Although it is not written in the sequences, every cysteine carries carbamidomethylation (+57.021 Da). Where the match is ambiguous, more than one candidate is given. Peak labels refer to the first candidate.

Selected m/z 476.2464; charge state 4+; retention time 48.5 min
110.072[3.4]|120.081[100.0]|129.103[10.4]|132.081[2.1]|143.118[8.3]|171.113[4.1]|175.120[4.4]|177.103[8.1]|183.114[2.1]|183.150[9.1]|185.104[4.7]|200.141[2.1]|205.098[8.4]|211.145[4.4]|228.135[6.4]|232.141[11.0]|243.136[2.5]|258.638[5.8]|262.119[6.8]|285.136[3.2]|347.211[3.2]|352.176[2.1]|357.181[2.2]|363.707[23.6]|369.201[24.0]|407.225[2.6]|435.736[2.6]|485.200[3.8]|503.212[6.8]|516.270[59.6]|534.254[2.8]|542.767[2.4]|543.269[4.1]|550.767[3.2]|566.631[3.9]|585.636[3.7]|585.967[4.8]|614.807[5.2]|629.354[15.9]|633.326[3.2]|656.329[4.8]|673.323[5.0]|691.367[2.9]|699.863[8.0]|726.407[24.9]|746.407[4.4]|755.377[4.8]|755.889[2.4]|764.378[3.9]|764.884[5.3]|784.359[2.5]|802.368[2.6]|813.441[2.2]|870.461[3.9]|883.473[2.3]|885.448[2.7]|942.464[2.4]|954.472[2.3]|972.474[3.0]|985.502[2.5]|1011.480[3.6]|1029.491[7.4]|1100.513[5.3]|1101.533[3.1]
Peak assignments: 175.120 = y1 | 232.141 = y2 | 369.201 = y3 | 185.104 = y3^2+ | 516.270 = y4 | 258.638 = y4^2+ | 629.354 = y5 | 726.407 = y6 | 363.707 = y6^2+ | 813.441 = y7 | 407.225 = y7^2+ | 870.461 = y8 | 435.736 = y8^2+ | 1100.513 = y10 | 550.767 = y10^2+ | 614.807 = y11^2+ | 699.863 = y13^2+ | 764.378 = y14^2+ | 566.631 = y16^3+ | 585.636 = y17^3+ | 205.098 = b2 | 262.119 = b3 | 352.176 = y3-17 | 755.377 = y14-18^2+ | 177.103 = a2 | 143.118 = int(GL-28) | 171.113 = int(GL) | 183.150 = int(PI-28) | 211.145 = int(PI) | 228.135 = int(GGL) | 243.136 = int(LE) | 285.136 = int(FH) | 110.072 = imm. H | 120.081 = imm. F | 585.967 = y17^3+ 13C | 764.884 = y14^2+ 13C
Top hit: FGGLEGLKDN(+0.98)GSPIFHGR
Match confidence: 99%
Mods: deamidation on N10
Monoisotopic mass: 1900.9432 Da
Error: +7.0 ppm
Source protein: Protein tyrosine phosphatase domain-containing protein 1 (PTPDC1, A2A3K4)
Location: 461-478
Species: Homo sapiens
Order not fixed by the main ion series: G6-L7, D9-N10

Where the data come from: Species sampled: Homo sapiens. Cleaved with trypsin. Frag. method: HCD.